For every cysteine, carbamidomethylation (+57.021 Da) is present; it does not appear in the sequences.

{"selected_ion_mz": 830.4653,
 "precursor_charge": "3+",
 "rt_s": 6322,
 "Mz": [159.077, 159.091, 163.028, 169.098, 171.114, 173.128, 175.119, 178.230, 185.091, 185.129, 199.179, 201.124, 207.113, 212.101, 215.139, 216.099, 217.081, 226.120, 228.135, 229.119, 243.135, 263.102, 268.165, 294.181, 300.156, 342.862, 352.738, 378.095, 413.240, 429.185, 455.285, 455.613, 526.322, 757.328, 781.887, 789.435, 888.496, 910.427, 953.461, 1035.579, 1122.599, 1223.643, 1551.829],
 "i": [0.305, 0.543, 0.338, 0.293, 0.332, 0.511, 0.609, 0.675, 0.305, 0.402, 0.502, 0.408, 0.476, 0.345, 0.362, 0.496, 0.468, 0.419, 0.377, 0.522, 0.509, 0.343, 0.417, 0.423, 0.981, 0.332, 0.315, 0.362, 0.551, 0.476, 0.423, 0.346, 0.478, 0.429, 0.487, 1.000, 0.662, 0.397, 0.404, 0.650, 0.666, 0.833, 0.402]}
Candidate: AVELLVELASLQTSFVTLDEAIK [highly likely, 90%]
Mods: none
Calculated monoisotopic mass: 2488.3676 Da
Precursor mass error: +2.6 ppm
Matched intensity: 34%
Source protein: V-type proton ATPase subunit D (Atp6v1d, P57746)
Order not shown by the fragments: A1-V2, V6-A9, S10-Q12, T17-K23
Peak annotations: b2 (171.114) | b3 (300.156) | b4 (413.240) | VELL internal (455.285) | b5 (526.322) | y7 (789.435) | y8 (888.496) | y9 (1035.579) | y10 (1122.599) | y11 (1223.643) | y14 (1551.829)

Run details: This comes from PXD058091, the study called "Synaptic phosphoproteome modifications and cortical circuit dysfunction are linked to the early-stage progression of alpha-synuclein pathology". The sample was sourced from Mus musculus. Experimental condition: strain: C57; material: sensorimotor cortex homogenate; treatment: monomeric alpha-synuclein (control); time: 3 months post-injection; extract: phosphopeptide enrichment (PolyMAC). The enzyme used for digestion was trypsin. The peptide ions were fragmented by HCD; the mass spectrometer was Orbitrap Fusion Lumos.